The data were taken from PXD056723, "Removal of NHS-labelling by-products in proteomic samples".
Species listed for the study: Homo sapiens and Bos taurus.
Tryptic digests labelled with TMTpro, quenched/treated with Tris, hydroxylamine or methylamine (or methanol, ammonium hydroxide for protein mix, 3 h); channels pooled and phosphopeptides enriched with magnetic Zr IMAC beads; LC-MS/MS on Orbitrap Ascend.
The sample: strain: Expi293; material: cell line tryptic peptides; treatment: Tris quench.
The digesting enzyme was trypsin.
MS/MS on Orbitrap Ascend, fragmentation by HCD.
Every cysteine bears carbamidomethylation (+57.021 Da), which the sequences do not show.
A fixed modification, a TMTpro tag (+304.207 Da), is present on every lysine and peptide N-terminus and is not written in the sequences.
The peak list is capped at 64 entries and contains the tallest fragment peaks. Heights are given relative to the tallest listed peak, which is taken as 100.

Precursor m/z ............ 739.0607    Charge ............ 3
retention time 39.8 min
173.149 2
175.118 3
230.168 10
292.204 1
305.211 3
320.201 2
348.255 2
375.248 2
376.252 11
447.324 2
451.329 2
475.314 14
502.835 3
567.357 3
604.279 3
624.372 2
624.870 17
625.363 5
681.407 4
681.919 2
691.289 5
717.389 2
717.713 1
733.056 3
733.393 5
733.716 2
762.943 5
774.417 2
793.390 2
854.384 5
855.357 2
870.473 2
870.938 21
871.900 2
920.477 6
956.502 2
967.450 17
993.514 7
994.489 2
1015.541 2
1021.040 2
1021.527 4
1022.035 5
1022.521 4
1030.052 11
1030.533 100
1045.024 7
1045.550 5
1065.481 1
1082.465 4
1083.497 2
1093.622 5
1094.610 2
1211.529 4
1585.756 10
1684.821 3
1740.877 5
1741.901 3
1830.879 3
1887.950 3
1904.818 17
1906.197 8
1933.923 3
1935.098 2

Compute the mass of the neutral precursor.
2214.160 Da, calculated as (m/z − 1.00728) × 3.

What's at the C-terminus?
Arginine, i.e. R.

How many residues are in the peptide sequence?
It has 17 residues.

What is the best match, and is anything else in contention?
AVPKEDIYSGGGGGGSR
Confidence in the match: 99%
Also possible: none

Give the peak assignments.
y1+ +R = 175.118, y8+ = 604.279, y10+ +YS = 854.384, y11+ +I = 967.450, y12+ +D = 1082.465, y13+ +E = 1211.529, y15+ +PK = 1740.877, y15++ = 870.938, y16++ +V = 920.477, b1+ +A = 376.252, b2+ +V = 475.314, b4++ +PK = 502.835, b5++ +E = 567.357, b6++ +D = 624.870, b7++ +I = 681.407, b8++ +Y = 762.943, b16++ = 1021.040, a1+ = 348.255, a2+ = 447.324, parent-H2O+++ = 733.056, parent-NH3+++ = 733.393, tag ion = 305.211